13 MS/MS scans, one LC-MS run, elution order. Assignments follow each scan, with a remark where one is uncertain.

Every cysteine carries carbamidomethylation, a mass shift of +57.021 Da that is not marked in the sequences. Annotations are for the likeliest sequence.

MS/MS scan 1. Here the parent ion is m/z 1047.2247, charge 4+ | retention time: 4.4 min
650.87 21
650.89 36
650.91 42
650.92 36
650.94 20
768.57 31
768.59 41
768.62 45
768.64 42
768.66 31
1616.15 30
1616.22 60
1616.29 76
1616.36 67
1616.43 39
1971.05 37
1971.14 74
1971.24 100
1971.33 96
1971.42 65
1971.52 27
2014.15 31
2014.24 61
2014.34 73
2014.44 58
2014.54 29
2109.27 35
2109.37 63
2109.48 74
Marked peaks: -
Leading candidate: unassigned

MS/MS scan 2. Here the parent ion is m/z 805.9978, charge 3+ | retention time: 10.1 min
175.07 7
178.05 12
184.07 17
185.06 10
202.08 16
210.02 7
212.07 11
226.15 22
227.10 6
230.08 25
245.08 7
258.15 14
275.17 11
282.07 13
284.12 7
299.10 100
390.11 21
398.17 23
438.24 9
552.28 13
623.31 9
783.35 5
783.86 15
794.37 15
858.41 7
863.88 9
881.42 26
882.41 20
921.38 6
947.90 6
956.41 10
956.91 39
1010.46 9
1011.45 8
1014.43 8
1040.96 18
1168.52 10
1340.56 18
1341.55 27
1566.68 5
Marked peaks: -
Leading candidate: unknown

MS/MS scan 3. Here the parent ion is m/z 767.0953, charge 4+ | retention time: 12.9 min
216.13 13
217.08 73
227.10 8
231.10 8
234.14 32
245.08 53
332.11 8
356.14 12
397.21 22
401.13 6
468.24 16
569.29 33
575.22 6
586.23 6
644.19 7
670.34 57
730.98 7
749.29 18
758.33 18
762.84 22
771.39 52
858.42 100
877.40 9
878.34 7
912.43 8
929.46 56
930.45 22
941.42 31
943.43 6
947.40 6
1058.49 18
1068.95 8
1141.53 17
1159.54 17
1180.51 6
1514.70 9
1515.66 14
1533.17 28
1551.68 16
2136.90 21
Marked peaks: -
Leading candidate: unidentified

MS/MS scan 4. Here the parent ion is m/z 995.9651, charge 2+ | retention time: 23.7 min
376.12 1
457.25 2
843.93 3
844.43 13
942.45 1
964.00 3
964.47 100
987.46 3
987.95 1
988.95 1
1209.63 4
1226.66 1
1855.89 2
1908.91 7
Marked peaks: 457.25: y4+ | 1226.66: y11+ | 843.93: y16++ | 376.12: b3+ +[Acetyl]-M[Oxidation]DA | 1209.63: y11-NH3+ | 987.46: p-NH3++
Leading candidate: [Acetyl]-M[Oxidation]DASSSQPSQSLTRPNAR 60%; alternatively another sequence or form 40%

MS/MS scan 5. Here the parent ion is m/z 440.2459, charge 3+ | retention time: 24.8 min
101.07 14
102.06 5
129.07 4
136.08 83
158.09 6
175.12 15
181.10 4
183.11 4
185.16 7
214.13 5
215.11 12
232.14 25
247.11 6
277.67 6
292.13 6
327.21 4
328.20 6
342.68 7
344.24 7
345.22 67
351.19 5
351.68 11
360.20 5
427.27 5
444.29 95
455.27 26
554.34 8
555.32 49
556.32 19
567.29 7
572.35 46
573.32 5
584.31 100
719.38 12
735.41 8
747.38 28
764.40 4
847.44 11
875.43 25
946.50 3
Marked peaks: -
Leading candidate: no confident match

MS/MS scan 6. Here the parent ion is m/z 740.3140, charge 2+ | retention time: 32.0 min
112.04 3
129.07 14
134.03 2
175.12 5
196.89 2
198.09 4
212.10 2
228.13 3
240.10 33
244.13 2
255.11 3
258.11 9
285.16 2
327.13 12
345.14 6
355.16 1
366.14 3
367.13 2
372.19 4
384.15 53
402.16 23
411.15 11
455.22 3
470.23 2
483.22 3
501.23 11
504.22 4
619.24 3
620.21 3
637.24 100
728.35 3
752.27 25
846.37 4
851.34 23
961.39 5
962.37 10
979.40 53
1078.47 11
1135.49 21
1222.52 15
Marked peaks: -
Leading candidate: unidentified

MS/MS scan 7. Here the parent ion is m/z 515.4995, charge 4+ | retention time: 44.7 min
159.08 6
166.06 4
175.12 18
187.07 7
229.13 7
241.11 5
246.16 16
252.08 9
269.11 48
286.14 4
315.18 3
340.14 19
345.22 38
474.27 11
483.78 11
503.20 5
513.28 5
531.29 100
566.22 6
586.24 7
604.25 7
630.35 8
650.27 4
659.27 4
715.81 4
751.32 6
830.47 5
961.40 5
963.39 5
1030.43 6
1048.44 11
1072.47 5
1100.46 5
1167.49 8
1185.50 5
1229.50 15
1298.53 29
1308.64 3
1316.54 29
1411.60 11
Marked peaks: -
Leading candidate: no confident match

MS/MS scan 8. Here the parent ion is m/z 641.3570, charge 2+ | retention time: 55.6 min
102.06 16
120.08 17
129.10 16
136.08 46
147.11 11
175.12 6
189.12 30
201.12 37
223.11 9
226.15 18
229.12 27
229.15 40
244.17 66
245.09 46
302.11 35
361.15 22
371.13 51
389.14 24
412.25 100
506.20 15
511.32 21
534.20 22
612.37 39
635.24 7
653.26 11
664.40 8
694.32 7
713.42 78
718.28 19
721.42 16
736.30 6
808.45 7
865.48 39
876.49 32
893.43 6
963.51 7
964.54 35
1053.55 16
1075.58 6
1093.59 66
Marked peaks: -
Leading candidate: no confident match

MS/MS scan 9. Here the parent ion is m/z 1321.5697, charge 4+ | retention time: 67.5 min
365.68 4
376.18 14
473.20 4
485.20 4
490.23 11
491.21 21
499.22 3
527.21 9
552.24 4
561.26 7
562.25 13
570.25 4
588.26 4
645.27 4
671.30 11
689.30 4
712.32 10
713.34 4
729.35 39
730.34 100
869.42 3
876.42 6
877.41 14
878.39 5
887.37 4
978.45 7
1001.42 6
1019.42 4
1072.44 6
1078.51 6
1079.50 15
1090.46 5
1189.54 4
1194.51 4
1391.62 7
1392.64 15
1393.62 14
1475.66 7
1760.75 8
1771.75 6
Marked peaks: -
Leading candidate: no confident match

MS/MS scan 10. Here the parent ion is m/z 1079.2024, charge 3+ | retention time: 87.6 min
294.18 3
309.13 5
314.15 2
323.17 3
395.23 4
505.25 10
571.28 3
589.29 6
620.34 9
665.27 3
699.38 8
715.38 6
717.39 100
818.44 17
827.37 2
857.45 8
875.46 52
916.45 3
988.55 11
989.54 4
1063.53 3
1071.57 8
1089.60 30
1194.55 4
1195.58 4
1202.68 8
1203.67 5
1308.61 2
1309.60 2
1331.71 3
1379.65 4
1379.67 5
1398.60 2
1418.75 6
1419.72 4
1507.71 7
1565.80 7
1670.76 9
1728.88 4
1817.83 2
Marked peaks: -
Leading candidate: no peptide assigned

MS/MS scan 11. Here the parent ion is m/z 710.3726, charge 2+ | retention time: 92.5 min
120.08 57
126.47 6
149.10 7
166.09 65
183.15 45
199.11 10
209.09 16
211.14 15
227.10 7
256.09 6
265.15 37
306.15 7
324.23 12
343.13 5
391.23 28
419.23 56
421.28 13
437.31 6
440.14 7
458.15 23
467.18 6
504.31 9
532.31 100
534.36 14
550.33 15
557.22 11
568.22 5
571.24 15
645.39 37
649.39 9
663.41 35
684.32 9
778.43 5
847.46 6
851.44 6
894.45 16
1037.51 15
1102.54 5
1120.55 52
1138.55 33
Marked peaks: -
Leading candidate: no confident match

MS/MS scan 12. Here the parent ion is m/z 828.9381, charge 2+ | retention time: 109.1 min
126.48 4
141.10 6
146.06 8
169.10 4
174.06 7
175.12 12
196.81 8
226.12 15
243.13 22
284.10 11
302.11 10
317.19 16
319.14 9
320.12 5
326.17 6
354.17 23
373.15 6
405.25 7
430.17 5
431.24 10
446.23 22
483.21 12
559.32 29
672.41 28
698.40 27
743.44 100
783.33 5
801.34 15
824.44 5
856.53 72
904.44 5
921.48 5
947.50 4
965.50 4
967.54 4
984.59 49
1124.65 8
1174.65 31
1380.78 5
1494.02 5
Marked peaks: -
Leading candidate: unidentified

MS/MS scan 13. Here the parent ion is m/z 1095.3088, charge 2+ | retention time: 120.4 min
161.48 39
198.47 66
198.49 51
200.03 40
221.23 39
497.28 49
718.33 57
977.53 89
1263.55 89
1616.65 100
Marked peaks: -
Leading candidate: unassigned

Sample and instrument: The sample is from Sordaria macrospora. Recorded for this sample: strain: R19027 (wild type); genotype: wild type; genome: PRJNA391581; material: mycelium; time: 7 days; medium: BMM liquid medium; method: trypsin digestion, pH 8. Proteins were digested with trypsin.